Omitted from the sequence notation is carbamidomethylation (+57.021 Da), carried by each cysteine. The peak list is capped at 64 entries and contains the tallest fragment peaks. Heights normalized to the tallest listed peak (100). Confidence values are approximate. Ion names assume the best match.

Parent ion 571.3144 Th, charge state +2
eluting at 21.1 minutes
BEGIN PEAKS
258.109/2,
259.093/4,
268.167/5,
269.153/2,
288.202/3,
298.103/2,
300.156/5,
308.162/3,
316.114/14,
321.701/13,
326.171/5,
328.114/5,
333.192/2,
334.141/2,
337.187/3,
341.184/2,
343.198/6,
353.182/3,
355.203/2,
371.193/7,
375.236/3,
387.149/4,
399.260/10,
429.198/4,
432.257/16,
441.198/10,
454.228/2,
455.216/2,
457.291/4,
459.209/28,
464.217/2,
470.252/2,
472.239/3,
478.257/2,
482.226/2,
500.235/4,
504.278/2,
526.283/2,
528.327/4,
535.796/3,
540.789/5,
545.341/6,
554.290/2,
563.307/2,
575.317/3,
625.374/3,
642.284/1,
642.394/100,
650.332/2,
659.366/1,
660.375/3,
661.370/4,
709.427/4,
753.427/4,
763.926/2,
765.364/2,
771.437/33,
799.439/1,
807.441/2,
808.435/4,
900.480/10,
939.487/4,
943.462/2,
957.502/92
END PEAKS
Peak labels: {"288.202": "y2", "375.236": "y3", "432.257": "y4", "545.341": "y5", "642.394": "y6", "321.701": "y6++", "771.437": "y7", "900.480": "y8", "957.502": "y9", "535.796": "y10++", "371.193": "b4", "500.235": "b5", "625.374": "y6-NH3", "753.427": "y7-H2O", "939.487": "y9-H2O", "470.252": "y9-H2O++", "353.182": "b4-H2O", "482.226": "b5-H2O", "343.198": "a4", "472.239": "a5", "259.093": "EE internal", "268.167": "PIG internal", "298.103": "GEE-H2O internal", "300.156": "LGE internal", "316.114": "GEE internal", "429.198": "LGEE internal"}
Putative peptide: ALGEEPIGSLR, 99%
Chemical formula: C49H84N14O17 | Share of listed intensity explained: 72% | Bonds covered: 9 of 10 | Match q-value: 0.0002 | Cleavage: one end was not made by the enzyme

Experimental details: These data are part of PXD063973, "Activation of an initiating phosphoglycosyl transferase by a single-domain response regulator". Sampled organism(s): Myxococcus xanthus DK 1622. The sample: strain: DK1622 background; material: cells. Protease for the digest: trypsin. How were the spectra acquired? On Orbitrap Exploris 480, using HCD.